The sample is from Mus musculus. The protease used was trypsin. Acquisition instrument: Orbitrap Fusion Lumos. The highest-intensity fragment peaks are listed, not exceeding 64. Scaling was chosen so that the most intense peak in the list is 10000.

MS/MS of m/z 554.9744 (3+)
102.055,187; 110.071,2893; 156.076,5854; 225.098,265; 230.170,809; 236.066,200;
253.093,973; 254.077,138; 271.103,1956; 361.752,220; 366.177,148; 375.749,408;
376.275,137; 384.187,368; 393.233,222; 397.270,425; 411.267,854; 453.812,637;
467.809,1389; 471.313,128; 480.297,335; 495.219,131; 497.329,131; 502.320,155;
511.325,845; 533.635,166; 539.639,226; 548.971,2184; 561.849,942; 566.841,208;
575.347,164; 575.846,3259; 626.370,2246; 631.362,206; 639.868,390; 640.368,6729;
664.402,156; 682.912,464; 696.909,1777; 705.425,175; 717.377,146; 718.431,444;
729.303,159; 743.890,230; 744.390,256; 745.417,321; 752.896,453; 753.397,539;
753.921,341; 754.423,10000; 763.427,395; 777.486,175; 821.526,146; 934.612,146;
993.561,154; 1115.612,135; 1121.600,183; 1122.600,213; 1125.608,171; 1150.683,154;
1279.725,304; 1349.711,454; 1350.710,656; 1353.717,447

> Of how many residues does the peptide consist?
Number of residues: 10.

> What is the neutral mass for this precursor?
First m/z − 1.00728, then × 3: 1661.901 Da.

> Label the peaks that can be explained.
156.076 (y1), 271.103 (y2), 384.187 (y3), 729.303 (y6), 393.233 (b1), 375.749 (b2²⁺), 821.526 (b3), 411.267 (b3²⁺), 934.612 (b4), 467.809 (b4²⁺), 511.325 (b5²⁺), 1150.683 (b6), 575.846 (b6²⁺), 1279.725 (b7), 640.368 (b7²⁺), 696.909 (b8²⁺), 754.423 (b9²⁺), 253.093 (y2-H2O), 366.177 (y3-H2O), 495.219 (y4-H2O), 502.320 (b5-H2O²⁺), 566.841 (b6-H2O²⁺), 631.362 (b7-H2O²⁺), 745.417 (b9-H2O²⁺), 548.971 (precursor-H2O³⁺), 102.055 (imm. E), 110.071 (imm. H), 230.170 (intact tag)

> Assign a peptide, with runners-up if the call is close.
(+229.16)-YK(+229.16)AISEELDH
Est. probability: 0.99